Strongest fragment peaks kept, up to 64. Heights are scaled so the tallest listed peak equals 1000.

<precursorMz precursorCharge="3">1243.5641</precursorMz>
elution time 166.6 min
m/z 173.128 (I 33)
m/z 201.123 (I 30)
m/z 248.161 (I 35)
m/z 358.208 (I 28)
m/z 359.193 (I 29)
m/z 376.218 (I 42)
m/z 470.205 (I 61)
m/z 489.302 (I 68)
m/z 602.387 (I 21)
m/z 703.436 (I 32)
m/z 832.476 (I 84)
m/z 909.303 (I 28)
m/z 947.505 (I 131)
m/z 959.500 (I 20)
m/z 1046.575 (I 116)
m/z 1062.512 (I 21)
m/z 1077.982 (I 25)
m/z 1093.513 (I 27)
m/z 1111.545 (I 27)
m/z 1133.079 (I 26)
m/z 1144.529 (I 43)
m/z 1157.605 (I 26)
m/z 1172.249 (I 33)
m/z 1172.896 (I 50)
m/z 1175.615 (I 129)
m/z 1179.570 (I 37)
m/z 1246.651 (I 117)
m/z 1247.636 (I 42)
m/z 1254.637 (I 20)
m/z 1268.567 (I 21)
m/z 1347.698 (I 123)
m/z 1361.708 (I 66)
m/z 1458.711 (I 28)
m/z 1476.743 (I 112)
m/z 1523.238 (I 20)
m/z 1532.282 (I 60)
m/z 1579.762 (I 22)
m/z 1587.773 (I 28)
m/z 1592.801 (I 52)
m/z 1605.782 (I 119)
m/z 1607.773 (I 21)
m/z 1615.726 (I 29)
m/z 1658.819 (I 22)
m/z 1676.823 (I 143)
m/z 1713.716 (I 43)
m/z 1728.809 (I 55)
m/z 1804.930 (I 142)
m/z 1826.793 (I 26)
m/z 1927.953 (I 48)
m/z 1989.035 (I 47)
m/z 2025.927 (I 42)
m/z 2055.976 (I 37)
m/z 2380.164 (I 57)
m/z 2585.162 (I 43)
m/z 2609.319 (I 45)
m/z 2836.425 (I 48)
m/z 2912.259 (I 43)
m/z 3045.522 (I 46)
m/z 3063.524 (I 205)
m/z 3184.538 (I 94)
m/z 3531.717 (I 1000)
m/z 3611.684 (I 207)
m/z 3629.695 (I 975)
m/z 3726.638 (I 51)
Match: SLMS(ph)S(ph)PEDLTKDFEALKAEETAEVDETLLQTK, 90%; alternatively S(ph)LMSS(ph)PEDLTKDFEALKAEETAEVDETLLQTK, 5%
Elemental formula: C153H252N36O65P2S; Calculated mass: 3727.6716 Da; Bonds covered: 24 of 31; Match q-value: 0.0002; From protein: Microtubule-associated protein 1B-like (LOC113049537, A0A6P6K7B5); Protein positions: 828-859; Residues whose order the peaks leave open: S1-L2, M3-S5, P6-D8, F13-E14, T31-K32
Annotated peaks (top candidate):
a2: 173.13
b2: 201.12
y2: 248.16
y3-18: 358.21
y3-17: 359.19
y3: 376.22
y4: 489.30
y5: 602.39
y6: 703.44
y7: 832.48
b8-98: 909.30
y8: 947.51
y17^2: 959.50
y9: 1046.58
b19-98^2: 1077.98
y20^2: 1133.08
y10-18: 1157.61
y10: 1175.62
y11: 1246.65
y22^2: 1254.64
y12: 1347.70
y24^2: 1361.71
y13: 1476.74
y14-18: 1587.77
y14: 1605.78
y15-18: 1658.82
y15: 1676.82
b15-98: 1713.72
y16: 1804.93
b16-98: 1826.79
y18: 1989.04
b18-98: 2025.93
y21: 2380.16
y23: 2609.32
y27-18: 3045.52
y27: 3063.52

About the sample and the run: Sample: Carassius carassius. Experimental condition: material: brain; extract: phosphopeptides (TiO2 enrichment). Protease used: trypsin. Data were collected on Q Exactive.